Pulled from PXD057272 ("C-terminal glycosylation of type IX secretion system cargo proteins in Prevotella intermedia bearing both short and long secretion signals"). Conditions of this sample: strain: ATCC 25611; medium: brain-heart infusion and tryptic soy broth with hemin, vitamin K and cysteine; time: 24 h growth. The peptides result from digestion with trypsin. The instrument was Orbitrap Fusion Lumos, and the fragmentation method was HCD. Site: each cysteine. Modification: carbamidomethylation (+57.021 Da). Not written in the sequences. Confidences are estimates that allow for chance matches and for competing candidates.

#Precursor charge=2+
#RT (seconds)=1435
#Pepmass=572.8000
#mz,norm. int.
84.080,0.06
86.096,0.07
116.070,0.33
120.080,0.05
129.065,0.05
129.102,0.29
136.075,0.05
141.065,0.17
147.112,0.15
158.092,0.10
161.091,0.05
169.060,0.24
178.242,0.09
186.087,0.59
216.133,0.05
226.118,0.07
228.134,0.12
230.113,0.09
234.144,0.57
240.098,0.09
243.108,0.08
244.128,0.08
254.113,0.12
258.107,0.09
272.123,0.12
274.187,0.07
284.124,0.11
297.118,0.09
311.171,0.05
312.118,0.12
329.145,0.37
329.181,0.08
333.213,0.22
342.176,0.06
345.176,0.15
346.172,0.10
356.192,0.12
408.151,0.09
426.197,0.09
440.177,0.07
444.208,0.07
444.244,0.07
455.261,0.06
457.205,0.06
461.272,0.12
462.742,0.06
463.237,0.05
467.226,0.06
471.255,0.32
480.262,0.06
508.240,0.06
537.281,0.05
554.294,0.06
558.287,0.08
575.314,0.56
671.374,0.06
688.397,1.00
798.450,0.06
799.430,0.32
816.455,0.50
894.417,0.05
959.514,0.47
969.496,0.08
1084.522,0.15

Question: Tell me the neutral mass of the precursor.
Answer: The calculation (m/z − 1.00728) × 2 returns 1143.585 Da.

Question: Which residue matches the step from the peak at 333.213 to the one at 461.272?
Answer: The step is 128.059; glutamine (Q) has residue mass 128.059 and matches it.

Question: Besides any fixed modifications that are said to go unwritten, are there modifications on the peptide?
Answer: Yes, the peptide bears methylation on E3.

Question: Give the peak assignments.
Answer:
| m/z | ion |
|---|---|
| 84.080 | imm(K-NH3) |
| 86.096 | imm(L/I) |
| 129.102 | y1-H2O+ |
| 147.112 | y1+ |
| 158.092 | a2+ |
| 169.060 | b2-NH3+ |
| 186.087 | b2+ |
| 216.133 | y2-H2O+ |
| 228.134 | internal LN |
| 230.113 | internal NE(+14.02)-CO |
| 234.144 | y2+ |
| 240.098 | internal NE(+14.02)-H2O |
| 243.108 | internal NQ |
| 244.128 | internal E(+14.02)Q-CO |
| 254.113 | internal E(+14.02)Q-H2O |
| 258.107 | internal NE(+14.02) |
| 272.123 | internal E(+14.02)Q |
| 312.118 | b3-NH3+ |
| 329.145 | b3+ |
| 333.213 | y3+ |
| 342.176 | internal NQV |
| 356.192 | internal QLN |
| 440.177 | b4-NH3+ |
| 444.244 | y4-NH3+ |
| 455.261 | internal LNQV |
| 457.205 | b4+ |
| 461.272 | y4+ |
| 471.255 | y8-H2O++ |
| 480.262 | y8++ |
| 537.281 | y9++ |
| 558.287 | y5-NH3+ |
| 575.314 | y5+ |
| 671.374 | y6-NH3+ |
| 688.397 | y6+ |
| 798.450 | y7-H2O+ |
| 799.430 | y7-NH3+ |
| 816.455 | y7+ |
| 959.514 | y8+ |

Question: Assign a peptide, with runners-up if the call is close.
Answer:
1. ANE(+14.02)QLNQVSK: 0.90

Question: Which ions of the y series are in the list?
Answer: y1, y2, y3, y4, y5, y6, y7, y8 and y9.

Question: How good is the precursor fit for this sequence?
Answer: Calculated m/z: 572.8015; error: -2.6 ppm.